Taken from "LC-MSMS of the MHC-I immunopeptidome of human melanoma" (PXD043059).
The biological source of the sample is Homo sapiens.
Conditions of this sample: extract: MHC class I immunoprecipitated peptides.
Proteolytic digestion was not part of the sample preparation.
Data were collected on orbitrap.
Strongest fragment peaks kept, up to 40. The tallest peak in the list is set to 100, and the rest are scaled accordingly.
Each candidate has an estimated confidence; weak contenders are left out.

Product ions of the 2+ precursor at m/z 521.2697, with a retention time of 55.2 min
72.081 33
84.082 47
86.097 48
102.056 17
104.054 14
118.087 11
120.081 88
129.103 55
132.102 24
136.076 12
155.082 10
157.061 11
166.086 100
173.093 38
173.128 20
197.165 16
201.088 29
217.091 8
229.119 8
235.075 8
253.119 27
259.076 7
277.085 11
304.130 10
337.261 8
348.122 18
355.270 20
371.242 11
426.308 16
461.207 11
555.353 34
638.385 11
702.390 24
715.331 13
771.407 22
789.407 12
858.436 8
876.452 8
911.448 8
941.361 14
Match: KLLAEM[Oxidation]SSF (confidence 99%)
Theoretical neutral mass: 1040.5212 Da
Error: +3.5 ppm
Intensity explained: 69%
Bonds covered: 6 of 8
From protein: Apoptosis inhibitor 5 (API5, Q9BZZ5)
Protein positions: 288-296
Taxon: Homo sapiens
Order taken from the database: K1-L3
Peak annotations:
72.081 33 ?
84.082 47 imm K-NH3
86.097 48 imm L/I
102.056 17 imm E
104.054 14 imm M
118.087 11 ?
120.081 88 imm F
129.103 55 ?
132.102 24 ?
136.076 12 ?
155.082 10 ?
157.061 11 ?
166.086 100 y1
173.093 38 AE-CO internal
173.128 20 ?
197.165 16 ?
201.088 29 AE internal
217.091 8 ?
229.119 8 ?
235.075 8 M[Oxidation]S internal
253.119 27 y2
259.076 7 EM[Oxidation]-H2O internal
277.085 11 EM[Oxidation] internal
304.130 10 ?
337.261 8 b3-H2O
348.122 18 AEM[Oxidation] internal
355.270 20 b3
371.242 11 ?
426.308 16 b4
461.207 11 LAEM[Oxidation] internal
555.353 34 b5
638.385 11 b6-CH4SO
702.390 24 b6
715.331 13 ?
771.407 22 b7-H2O
789.407 12 ?
858.436 8 b8-H2O
876.452 8 b8
911.448 8 ?
941.361 14 ?